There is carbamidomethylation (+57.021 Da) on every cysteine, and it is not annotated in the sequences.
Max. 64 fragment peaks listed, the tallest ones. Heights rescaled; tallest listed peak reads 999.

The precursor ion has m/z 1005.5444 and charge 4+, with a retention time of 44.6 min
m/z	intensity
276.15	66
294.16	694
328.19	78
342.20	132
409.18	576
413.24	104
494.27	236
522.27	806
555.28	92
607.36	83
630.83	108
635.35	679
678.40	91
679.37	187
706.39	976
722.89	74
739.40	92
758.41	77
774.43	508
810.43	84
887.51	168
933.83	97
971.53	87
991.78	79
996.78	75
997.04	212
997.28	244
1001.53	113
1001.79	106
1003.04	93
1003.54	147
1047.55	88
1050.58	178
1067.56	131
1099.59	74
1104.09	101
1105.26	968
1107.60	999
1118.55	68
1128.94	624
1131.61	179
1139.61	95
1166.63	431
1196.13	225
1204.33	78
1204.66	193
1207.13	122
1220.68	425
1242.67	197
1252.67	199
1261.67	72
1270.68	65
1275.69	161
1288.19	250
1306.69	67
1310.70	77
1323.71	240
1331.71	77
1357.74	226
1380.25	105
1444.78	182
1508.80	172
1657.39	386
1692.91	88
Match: GHVDILAPTVQELAALEKEAQTSFLHLGYLPNQLFR
Estimated confidence: very high
Could also be: n/a
Formula: C184H288N48O53; Error: +4.2 ppm; Protein's organism: Homo sapiens; Observed mass: 4018.148 Da; Residues the ladder does not order: G1-H2, P8-V10, E17-K18, A20-L25, P31-R36
Peak identities:
276.15 → b3-H2O+
294.16 → b3+
328.19 → internal VDI
342.20 → internal DIL
409.18 → b4+
413.24 → internal DILA
494.27 → a5+
522.27 → b5+
555.28 → internal PTVQE
630.83 → b12++
635.35 → b6+
678.40 → a7+
679.37 → y11++
706.39 → b7+
722.89 → b14++
758.41 → b15++
774.43 → y6+
887.51 → y7+
933.83 → b26+++
971.53 → b27+++
1003.04 → y17++
1003.54 → y17++ isotope
1050.58 → y8+
1067.56 → y18++
1105.26 → y29+++
1107.60 → y9+
1128.94 → y30+++
1131.61 → b11+
1166.63 → y31+++
1196.13 → y20++
1204.33 → y32+++
1204.66 → y32+++ isotope
1220.68 → y10+
1242.67 → y33+++
1252.67 → y21++
1275.69 → y34+++
1288.19 → y22++
1323.71 → y23++
1331.71 → b25++
1357.74 → y11+
1380.25 → y24++
1444.78 → b14+
1508.80 → y26++
1657.39 → y29++
1692.91 → y30++

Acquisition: In terms of species, the sample is from Homo sapiens. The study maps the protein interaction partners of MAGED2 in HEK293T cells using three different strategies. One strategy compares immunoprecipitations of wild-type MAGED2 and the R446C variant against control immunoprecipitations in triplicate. Sample conditions: strain: HEK293T; material: cells; treatment: MAGED2 R446C bait; genotype: MAGED2 R446C. The proteins had been digested by trypsin. Fragmentation = HCD.